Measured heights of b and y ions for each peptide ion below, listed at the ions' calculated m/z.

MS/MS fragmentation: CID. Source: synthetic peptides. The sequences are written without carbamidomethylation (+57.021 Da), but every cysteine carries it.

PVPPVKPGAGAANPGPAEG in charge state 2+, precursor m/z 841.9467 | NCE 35
294.181 [1.3] (b3)
373.172 [10.3] (y4)
422.258 [7.7] (b9²⁺)
430.193 [2.6] (y5)
450.769 [2.6] (b10²⁺)
527.246 [70.5] (y6)
618.397 [1.3] (b6)
641.289 [9.0] (y7)
646.833 [1.3] (y15²⁺)
655.864 [3.8] (b15²⁺)
695.360 [1.3] (y16²⁺)
704.391 [2.6] (b16²⁺)
712.326 [2.6] (y8)
739.909 [7.7] (b17²⁺)
743.886 [100.0] (y17²⁺)
793.420 [2.6] (y18²⁺)
804.431 [24.4] (b18²⁺)
971.567 [2.6] (b11)
1042.604 [12.8] (b12)
1065.496 [3.8] (y13)
1156.647 [82.0] (b13)
1253.700 [1.3] (b14)
1310.722 [11.5] (b15)

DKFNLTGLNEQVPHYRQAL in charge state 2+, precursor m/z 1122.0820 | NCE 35
391.198 [1.0] (b3)
487.299 [4.0] (y4)
502.264 [1.0] (b9²⁺)
618.325 [2.0] (b5)
650.362 [6.0] (y5)
719.372 [2.0] (b6)
728.875 [15.0] (b13²⁺)
787.421 [3.0] (y6)
884.474 [100.0] (y7)
889.478 [4.0] (b8)
926.987 [4.0] (y16²⁺)
956.987 [3.0] (b16²⁺)
983.542 [10.0] (y8)
1000.521 [7.0] (y17²⁺)
1003.521 [3.0] (b9)
1021.016 [6.0] (b17²⁺)
1056.535 [31.0] (b18²⁺)
1064.568 [17.0] (y18²⁺)
1111.601 [2.0] (y9)
1132.563 [1.0] (b10)
1240.643 [6.0] (y10)
1260.622 [4.0] (b11)
1354.686 [11.0] (y11)
1359.690 [24.0] (b12)
1467.770 [3.0] (y12)
1524.792 [12.0] (y13)
1593.802 [3.0] (b14)
1625.839 [10.0] (y14)
1738.923 [3.0] (y15)
1756.865 [3.0] (b15)
1852.966 [2.0] (y16)

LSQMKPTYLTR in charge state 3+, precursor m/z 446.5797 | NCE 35
201.123 [12.0] (b2)
276.167 [6.0] (y2)
329.182 [2.0] (b3)
375.711 [8.0] (y6²⁺)
389.251 [7.0] (y3)
439.758 [4.0] (y7²⁺)
460.222 [2.0] (b4)
475.244 [2.0] (b8²⁺)
505.279 [30.0] (y8²⁺)
552.314 [5.0] (y4)
569.308 [100.0] (y9²⁺)
588.317 [1.0] (b5)
612.824 [46.0] (y10²⁺)
750.414 [6.0] (y6)

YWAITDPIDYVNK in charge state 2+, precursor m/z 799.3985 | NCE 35
261.156 [3.0] (y2)
350.150 [32.0] (b2)
360.224 [4.0] (y3)
421.187 [39.0] (b3)
523.287 [10.0] (y4)
534.271 [14.0] (b4)
589.309 [1.0] (y10²⁺)
624.827 [1.0] (y11²⁺)
635.319 [9.0] (b5)
638.314 [9.0] (y5)
717.867 [5.0] (y12²⁺)
750.346 [22.0] (b6)
751.398 [6.0] (y6)
848.451 [55.0] (y7)
960.483 [5.0] (b8)
963.478 [43.0] (y8)
1064.526 [100.0] (y9)
1075.510 [7.0] (b9)
1177.610 [34.0] (y10)
1238.573 [5.0] (b10)
1248.647 [66.0] (y11)
1337.641 [8.0] (b11)
1451.684 [3.0] (b12)

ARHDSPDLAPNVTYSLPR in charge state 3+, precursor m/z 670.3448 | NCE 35
272.172 [6.0] (y2)
385.256 [6.0] (y3)
390.175 [12.0] (b7²⁺)
446.717 [30.0] (b8²⁺)
472.288 [13.0] (y4)
480.231 [3.0] (b4)
482.236 [63.0] (b9²⁺)
523.785 [100.0] (y9²⁺)
530.762 [6.0] (b10²⁺)
559.304 [13.0] (y10²⁺)
567.263 [6.0] (b5)
587.784 [10.0] (b11²⁺)
615.846 [2.0] (y11²⁺)
635.351 [20.0] (y5)
637.318 [48.0] (b12²⁺)
687.842 [12.0] (b13²⁺)
721.886 [5.0] (y13²⁺)
736.399 [36.0] (y6)
765.402 [3.0] (y14²⁺)
769.373 [10.0] (b14²⁺)
779.343 [6.0] (b7)
812.889 [10.0] (b15²⁺)
835.467 [10.0] (y7)
869.431 [11.0] (b16²⁺)
892.427 [10.0] (b8)
949.510 [6.0] (y8)
963.464 [86.0] (b9)
1046.563 [49.0] (y9)
1117.600 [3.0] (y10)

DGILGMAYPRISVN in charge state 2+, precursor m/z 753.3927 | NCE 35
232.129 [1.6] (y2)
286.140 [6.3] (b3)
319.161 [3.2] (y3)
399.224 [6.3] (b4)
432.245 [3.2] (y4)
456.245 [1.6] (b5)
537.774 [9.5] (b10²⁺)
587.286 [1.6] (b6)
588.346 [7.9] (y5)
594.316 [12.7] (b11²⁺)
637.832 [23.8] (b12²⁺)
658.323 [3.2] (b7)
667.368 [4.8] (y12²⁺)
685.399 [100.0] (y6)
687.366 [68.3] (b13²⁺)
695.879 [4.8] (y13²⁺)
821.386 [38.1] (b8)
918.439 [4.8] (b9)
1074.540 [50.8] (b10)
1187.624 [20.6] (b11)
1274.656 [11.1] (b12)
1373.725 [3.2] (b13)

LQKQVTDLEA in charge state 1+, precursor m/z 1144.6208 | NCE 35
498.303 [8.0] (b4)
597.372 [12.0] (b5)
698.420 [8.0] (b6)
775.383 [4.0] (y7)
813.446 [29.0] (b7)
903.478 [23.0] (y8)
926.531 [64.0] (b8)
1055.573 [100.0] (b9)

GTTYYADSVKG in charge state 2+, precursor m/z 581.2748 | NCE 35
204.134 [21.0] (y2)
260.124 [5.0] (b3)
303.203 [5.0] (y3)
390.235 [27.0] (y4)
423.187 [19.0] (b4)
451.716 [2.0] (y8²⁺)
502.240 [90.0] (y9²⁺)
505.262 [40.0] (y5)
543.759 [87.0] (b10²⁺)
552.764 [5.0] (y10²⁺)
576.299 [9.0] (y6)
586.251 [11.0] (b5)
657.288 [54.0] (b6)
739.362 [100.0] (y7)
772.315 [29.0] (b7)
859.347 [5.0] (b8)
902.425 [38.0] (y8)
958.415 [71.0] (b9)
1003.473 [35.0] (y9)

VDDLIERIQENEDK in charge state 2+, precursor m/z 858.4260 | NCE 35
262.140 [5.0] (y2)
330.130 [5.0] (b3)
391.182 [2.0] (y3)
443.214 [2.0] (b4)
505.225 [12.0] (y4)
556.298 [1.0] (b5)
580.781 [1.0] (y9²⁺)
634.268 [9.0] (y5)
637.323 [3.0] (y10²⁺)
685.340 [5.0] (b6)
693.865 [42.0] (y11²⁺)
727.860 [4.0] (b12²⁺)
751.378 [100.0] (y12²⁺)
762.326 [6.0] (y6)
785.373 [2.0] (b13²⁺)
808.892 [3.0] (y13²⁺)
841.441 [15.0] (b7)
875.411 [5.0] (y7)
954.525 [12.0] (b8)
1031.512 [12.0] (y8)
1082.584 [22.0] (b9)
1160.554 [9.0] (y9)
1211.627 [25.0] (b10)
1273.638 [4.0] (y10)
1325.670 [7.0] (b11)
1454.712 [18.0] (b12)
1569.739 [16.0] (b13)